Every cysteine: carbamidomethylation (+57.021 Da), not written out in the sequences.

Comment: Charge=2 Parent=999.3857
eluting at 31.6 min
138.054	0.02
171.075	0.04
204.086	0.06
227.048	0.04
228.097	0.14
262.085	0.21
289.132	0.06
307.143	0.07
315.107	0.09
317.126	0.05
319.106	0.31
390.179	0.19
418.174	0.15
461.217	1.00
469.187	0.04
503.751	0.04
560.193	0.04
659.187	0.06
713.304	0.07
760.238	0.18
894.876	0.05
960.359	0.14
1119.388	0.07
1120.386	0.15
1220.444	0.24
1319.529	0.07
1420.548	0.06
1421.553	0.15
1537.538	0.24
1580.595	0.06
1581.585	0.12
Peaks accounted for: 262.085 [b2] | 289.132 [y2-H2O] | 307.143 [y2] | 317.126 [int(CGV)] | 319.106 [b3] | 390.179 [a4] | 418.174 [b4] | 461.217 [y4] | 560.193 [b5-H2O] | 713.304 [y6] | 1119.388 [y9] | 1220.444 [y10] | 1319.529 [y11] | 1420.548 [y12] | 1537.538 [b13] | 1580.595 [y13]
Suggested sequence: TCGVCTVTCMDHDPGCK
Confidence: very strong
Modifications: only the fixed ones; Theoretical neutral mass: 1996.7570 Da; Matched intensity: 68%; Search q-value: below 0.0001; Neutral mass: 1996.757 Da; Order not shown by the fragments: T1-C2, C9-D11, H12-D13, P14-G15, C16-K17

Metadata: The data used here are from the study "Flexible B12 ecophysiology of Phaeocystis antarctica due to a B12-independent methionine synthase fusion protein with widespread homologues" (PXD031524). The sample was obtained from Phaeocystis antarctica. Digested with trypsin. The experiment used Q Exactive as its mass spectrometer.